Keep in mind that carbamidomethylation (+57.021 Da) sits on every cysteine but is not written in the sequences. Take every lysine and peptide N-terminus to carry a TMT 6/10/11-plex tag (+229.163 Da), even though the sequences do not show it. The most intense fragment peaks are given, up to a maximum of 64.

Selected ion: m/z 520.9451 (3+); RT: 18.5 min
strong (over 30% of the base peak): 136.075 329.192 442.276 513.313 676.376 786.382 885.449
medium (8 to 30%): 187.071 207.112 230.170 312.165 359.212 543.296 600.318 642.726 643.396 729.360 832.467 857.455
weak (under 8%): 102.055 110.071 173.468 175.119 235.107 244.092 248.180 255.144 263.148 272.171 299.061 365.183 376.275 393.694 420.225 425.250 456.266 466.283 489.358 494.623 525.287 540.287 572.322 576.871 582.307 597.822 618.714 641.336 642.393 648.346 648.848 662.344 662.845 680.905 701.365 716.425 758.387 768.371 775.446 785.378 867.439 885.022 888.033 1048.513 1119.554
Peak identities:
- y1, 175.119
- y2, 272.171
- y3, 329.192
- y4, 442.276
- y5, 513.313
- y6, 676.376
- y7, 775.446
- y8, 832.467
- b1, 359.212
- b2, 456.266
- b3, 543.296
- b4, 600.318
- b5, 729.360
- b6, 786.382
- b7, 885.449
- b8, 1048.513
- b9, 1119.554
- y2-NH3, 255.144
- y3-NH3, 312.165
- y4-NH3, 425.250
- b3-H2O, 525.287
- b4-H2O, 582.307
- b6-H2O, 768.371
- b7-H2O, 867.439
- a4, 572.322
- a5, 701.365
- a6, 758.387
- a7, 857.455
- GE internal, 187.071
- YA-CO internal, 207.112
- YA internal, 235.107
- GEG internal, 244.092
- Imm-E, 102.055
- Imm-Y, 136.075
- intact tag, 230.170
Best match: EPSGEGVYALGPR, probability 99%
PTMs: only the fixed ones | Chemical formula: C66[13C]4H110N17[15N]O22 | Monoisotopic mass: 1559.8147 Da | Share of listed intensity explained: 83% | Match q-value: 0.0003 | Order taken from the database: none

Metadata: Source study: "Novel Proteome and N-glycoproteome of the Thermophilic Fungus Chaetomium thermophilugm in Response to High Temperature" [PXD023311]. Source organism: Thermochaetoides thermophila. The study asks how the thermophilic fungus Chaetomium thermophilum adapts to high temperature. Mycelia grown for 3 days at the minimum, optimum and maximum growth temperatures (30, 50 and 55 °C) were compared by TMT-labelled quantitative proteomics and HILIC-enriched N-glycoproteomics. Conditions of this sample: strain: CGMCC 3.17990; material: mycelium; medium: CCM medium; time: 3 days growth; temperature: 30, 50 and 55 °C mixed in one TMT set; fraction: 11. Digested with trypsin. Tandem mass spectra were obtained on Q Exactive Plus by means of HCD fragmentation.